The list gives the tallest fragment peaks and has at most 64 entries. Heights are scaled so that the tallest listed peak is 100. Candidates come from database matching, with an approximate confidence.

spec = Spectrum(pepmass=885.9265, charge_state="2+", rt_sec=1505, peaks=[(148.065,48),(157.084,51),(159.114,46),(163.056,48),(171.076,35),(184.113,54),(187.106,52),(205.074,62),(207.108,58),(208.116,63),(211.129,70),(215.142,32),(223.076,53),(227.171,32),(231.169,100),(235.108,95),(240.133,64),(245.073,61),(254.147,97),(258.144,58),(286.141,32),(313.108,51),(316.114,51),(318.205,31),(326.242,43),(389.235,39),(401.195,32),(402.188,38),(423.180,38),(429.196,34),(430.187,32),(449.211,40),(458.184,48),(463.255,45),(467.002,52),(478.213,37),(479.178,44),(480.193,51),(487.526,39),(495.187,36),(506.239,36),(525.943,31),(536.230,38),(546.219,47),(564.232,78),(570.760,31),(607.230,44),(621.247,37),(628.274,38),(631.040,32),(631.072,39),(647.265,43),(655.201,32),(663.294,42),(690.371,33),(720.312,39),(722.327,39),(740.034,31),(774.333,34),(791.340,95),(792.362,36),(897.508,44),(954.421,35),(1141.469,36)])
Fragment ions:
y2 +VL	231.169
y3 +S	318.205
y4 +A	389.235
b2 +YA	235.108
b4 +VD	449.211
b5 +D	564.232
b6 +V	663.294
b8 +QY	954.421
b5-H2O	546.219
b7-NH3	774.333
First choice: YAVDDVQYADEIASVL [very strong]
Elemental formula: C79H119N17O29 | Calculated monoisotopic mass: 1769.8360 Da | Error: +1.4 ppm | Cleavages seen: 8 of 15 | Observed mass: 1769.838 Da | Residues the ladder does not order: Y1-A2, V3-D4, Q7-Y8, A9-I12, V15-L16

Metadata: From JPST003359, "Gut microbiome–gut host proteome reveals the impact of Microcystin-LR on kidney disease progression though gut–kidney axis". Proteolysis: trypsin.